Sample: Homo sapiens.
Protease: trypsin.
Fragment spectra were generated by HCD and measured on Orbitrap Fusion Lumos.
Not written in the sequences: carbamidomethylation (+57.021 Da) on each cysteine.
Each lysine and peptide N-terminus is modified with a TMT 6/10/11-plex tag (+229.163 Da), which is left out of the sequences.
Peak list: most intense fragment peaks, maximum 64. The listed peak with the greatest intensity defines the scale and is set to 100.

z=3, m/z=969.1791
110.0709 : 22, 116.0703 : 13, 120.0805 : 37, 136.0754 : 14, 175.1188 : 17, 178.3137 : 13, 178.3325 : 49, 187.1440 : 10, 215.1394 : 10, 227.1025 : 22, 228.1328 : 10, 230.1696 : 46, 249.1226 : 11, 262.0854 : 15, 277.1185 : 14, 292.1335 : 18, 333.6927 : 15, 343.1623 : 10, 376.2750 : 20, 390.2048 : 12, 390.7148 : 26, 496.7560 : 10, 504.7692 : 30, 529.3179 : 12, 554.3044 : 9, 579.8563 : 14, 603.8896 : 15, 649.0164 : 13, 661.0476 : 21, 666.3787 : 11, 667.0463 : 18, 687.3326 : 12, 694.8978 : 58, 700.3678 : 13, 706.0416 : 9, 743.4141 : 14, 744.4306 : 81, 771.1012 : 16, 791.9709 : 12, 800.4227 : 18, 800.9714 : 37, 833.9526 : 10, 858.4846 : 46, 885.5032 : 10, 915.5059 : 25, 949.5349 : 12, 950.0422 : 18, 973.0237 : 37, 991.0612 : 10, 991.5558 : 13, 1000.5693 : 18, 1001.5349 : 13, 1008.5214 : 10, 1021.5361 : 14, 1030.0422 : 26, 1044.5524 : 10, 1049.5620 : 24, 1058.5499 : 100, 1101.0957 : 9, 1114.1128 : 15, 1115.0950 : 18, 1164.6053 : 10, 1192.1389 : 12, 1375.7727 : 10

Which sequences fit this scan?
TKPMLETEVLDNDGGGLATIFEP - 99%

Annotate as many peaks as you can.
y1 116.0703, b6++ 579.8563, b8++ 694.8978, b9++ 744.4306, b10++ 800.9714, b11++ 858.4846, b12++ 915.5059, b13++ 973.0237, b14++ 1001.5349, b15++ 1030.0422, b16++ 1058.5499, b17++ 1115.0950, y2-H2O 227.1025, b10-H2O++ 791.9709, b15-NH3++ 1021.5361, b19-H2O++ 1192.1389, internal TI-CO 187.1440, internal TI 215.1394, internal GGL 228.1328, internal FE-CO 249.1226, internal FE 277.1185, internal LDN 343.1623, internal IFE 390.2048, immonium F 120.0805, whole tag 230.1696

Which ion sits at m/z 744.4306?
m/z 744.4306 is assigned as b9++, that is, the first 9 residues (TKPMLETEV), charge 2+.